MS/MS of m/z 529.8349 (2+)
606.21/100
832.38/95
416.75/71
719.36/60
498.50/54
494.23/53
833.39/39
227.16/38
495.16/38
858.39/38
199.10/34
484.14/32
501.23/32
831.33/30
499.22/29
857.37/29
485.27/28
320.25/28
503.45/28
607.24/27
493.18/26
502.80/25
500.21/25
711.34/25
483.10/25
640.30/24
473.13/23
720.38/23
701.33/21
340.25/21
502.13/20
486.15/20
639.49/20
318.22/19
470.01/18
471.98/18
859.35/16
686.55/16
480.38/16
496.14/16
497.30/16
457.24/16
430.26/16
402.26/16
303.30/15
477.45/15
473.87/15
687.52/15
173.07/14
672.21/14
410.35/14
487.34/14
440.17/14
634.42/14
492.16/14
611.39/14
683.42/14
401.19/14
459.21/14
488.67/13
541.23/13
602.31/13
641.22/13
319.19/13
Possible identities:
* LLLIWQHK(+8) (confidence 0.98)
Elemental formula: C46[13C]6H83N11[15N]2O10 | Mass error: +2.3 ppm | Matched intensity: 33% | Backbone bonds with an ion: 4 of 7 | From protein: E3 ubiquitin-protein ligase UBR4 (UBR4, Q5T4S7) | Protein positions: 760-767 | Precursor neutral mass: 1057.655 Da
Ions assigned: 606.21 -> y4, 832.38 -> y6, 416.75 -> y6^2, 719.36 -> y5, 833.39 -> y6+i, 227.16 -> b2, 199.10 -> a2, 607.24 -> y4+i, 720.38 -> y5+i, 340.25 -> b3, 639.49 -> b5, 402.26 -> y3-18

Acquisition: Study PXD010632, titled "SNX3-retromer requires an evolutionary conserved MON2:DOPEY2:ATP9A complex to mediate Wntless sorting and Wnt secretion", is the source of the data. The sample analysed here came from Homo sapiens. Conditions of this sample: strain: RPE-1; material: cell lysate; extract: GFP nanotrap immunoprecipitation; silac channels: GFP (light), GFP-SNX3 (medium), GFP-SNX12 (heavy). The sample was digested using trypsin. Spectra were acquired by CID fragmentation; the instrument was LTQ Orbitrap Velos. Fragment tolerance: 0.5 m/z.